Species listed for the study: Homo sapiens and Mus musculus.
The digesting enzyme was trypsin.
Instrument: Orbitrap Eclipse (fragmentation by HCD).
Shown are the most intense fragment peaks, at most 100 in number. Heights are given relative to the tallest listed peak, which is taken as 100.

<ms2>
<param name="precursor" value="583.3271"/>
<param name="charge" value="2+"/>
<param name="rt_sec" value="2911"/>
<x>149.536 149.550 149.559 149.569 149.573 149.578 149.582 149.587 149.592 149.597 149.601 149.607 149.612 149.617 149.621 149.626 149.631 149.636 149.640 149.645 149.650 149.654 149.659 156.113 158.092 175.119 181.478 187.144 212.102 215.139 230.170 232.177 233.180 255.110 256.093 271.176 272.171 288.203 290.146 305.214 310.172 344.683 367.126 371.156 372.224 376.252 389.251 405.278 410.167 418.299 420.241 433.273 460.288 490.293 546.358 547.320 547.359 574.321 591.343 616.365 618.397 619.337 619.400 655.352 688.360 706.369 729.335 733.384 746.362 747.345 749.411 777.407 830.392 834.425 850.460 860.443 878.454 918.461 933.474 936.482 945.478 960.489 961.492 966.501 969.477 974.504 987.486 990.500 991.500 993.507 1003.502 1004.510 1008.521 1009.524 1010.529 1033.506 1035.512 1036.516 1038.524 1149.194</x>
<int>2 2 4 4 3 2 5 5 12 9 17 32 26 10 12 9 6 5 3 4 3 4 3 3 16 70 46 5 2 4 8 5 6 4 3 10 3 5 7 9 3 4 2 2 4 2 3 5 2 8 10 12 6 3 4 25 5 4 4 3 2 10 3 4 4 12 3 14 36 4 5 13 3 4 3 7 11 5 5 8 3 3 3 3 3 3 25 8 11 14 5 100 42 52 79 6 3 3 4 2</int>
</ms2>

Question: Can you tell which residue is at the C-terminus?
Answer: R, that is, arginine.

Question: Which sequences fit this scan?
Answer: [TMTpro]-QGESATLR
Estimated probability: 0.99

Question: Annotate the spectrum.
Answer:
- 175.119: y1
- 288.203: y2
- 389.251: y3
- 460.288: y4
- 547.320: y5
- 733.384: y7
- 433.273: b1
- 490.293: b2
- 619.337: b3
- 706.369: b4
- 777.407: b5
- 878.454: b6
- 158.092: y1-NH3
- 271.176: y2-NH3
- 372.224: y3-NH3
- 688.360: b4-H2O
- 860.443: b6-H2O
- 974.504: b7-NH3
- 405.278: a1
- 591.343: a3
- 749.411: a5
- 850.460: a6
- 574.321: parent-H2O++
- 305.214: cleaved tag